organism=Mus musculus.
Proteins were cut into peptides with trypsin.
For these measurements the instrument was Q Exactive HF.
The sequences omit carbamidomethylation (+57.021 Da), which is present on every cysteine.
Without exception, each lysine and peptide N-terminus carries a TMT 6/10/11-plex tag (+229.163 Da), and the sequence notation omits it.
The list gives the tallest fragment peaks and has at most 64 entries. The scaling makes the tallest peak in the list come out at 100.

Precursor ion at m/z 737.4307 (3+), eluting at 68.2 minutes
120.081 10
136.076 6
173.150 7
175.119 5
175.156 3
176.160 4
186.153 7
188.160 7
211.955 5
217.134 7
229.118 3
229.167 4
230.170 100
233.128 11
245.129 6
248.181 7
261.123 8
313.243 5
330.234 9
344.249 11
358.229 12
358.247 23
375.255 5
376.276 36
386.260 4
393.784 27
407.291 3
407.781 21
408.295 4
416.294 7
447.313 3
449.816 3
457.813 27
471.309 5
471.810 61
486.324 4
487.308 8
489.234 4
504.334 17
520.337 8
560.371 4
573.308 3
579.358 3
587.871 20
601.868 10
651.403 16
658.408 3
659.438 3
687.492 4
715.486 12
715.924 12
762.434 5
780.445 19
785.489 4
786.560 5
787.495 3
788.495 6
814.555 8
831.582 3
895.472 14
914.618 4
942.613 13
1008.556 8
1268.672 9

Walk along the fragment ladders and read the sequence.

The precursor's neutral mass is 2209.270 Da, given m/z 737.4307 and charge 3+.

y series, read from the C-terminus, beginning at water plus a proton (19.018):
y1 376.276: +357.258 = K(+229.16)
y2 504.334: +128.058 = Q
y3 651.403: +147.069 = F
y4 780.445: +129.042 = E
y5 895.472: +115.027 = D
y6 1008.556: +113.084 = L/I
y8 1268.672: +260.116 = perhaps L/I + M(+15.99), or P + Y (order unknown)
How far from the last y ion to MH+? 941.61 = a stretch that the mass alone does not identify

The b series is read from the N-terminus and starts from a proton (1.007):
b1 358.229: +357.222 = Q with the terminal +229.16
b2 715.486: +357.257 = K(+229.16)
b3 814.555: +99.069 = V
b4 942.613: +128.058 = Q

That gives QKVQ<gap 260.116>LDEFQK; these steps do not settle the rest. L stands for leucine or isoleucine, which have the same mass.

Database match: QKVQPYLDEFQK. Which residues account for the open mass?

- PY: calculated 260.116, observed 260.116
Its calculated mass is 2209.272 Da, and the precursor gives 2209.270.

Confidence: 99%
Assigned peaks:
376.28	y1+
504.33	y2+
651.40	y3+
780.45	y4+
895.47	y5+
1008.56	y6+
1268.67	y8+
358.23	b1+
715.49	b2+
358.25	b2++
814.56	b3+
407.78	b3++
942.61	b4+
471.81	b4++
520.34	b5++
601.87	b6++
658.41	b7++
715.92	b8++
486.32	y2-H2O+
487.31	y2-NH3+
762.43	y4-H2O+
330.23	a1+
687.49	a2+
786.56	a3+
914.62	a4+
229.12	internal-LD
233.13	internal-PY-CO
261.12	internal-PY
489.23	internal-PYLD
120.08	imm. F
136.08	imm. Y
230.17	cleaved tag